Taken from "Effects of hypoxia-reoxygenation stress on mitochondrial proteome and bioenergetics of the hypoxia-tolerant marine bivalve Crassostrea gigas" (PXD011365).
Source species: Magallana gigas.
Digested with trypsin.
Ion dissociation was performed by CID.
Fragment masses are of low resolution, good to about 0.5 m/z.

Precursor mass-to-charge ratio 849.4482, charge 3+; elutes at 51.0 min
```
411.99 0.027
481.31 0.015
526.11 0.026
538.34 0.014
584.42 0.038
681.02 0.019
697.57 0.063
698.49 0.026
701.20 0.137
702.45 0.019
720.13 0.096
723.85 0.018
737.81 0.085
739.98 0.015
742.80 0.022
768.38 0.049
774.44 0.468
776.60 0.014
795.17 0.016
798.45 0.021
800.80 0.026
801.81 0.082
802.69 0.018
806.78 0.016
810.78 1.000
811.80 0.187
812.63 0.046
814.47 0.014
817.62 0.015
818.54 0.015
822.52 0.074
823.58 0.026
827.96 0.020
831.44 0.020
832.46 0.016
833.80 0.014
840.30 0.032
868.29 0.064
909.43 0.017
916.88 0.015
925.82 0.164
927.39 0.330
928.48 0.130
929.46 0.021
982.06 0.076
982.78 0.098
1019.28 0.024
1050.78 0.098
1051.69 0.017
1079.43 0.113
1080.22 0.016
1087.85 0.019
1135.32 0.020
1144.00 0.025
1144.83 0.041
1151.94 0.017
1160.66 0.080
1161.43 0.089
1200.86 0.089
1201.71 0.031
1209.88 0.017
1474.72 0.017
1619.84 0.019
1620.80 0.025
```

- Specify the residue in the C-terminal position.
  Lysine (K).

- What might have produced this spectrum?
  1) ILYGHIDDPKTQDIDRGVSYLK (99%)

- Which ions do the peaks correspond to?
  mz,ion
822.52,y7
411.99,y7^2
526.11,y9^2
810.78,y14^2
868.29,y15^2
925.82,y16^2
982.06,y17^2
1079.43,y19^2
720.13,y19^3
1160.66,y20^2
774.44,y20^3
584.42,b5
697.57,b6
927.39,b8
1019.28,b18^2
1200.86,b21^2
801.81,y14-H2O^2
1135.32,b20-H2O^2
1050.78,y9 or y18^2
698.49,b6 isotope
823.58,y7 isotope
928.48,b8 isotope

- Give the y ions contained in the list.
  y7, y9, y14, y15, y16, y17, y19 and y20.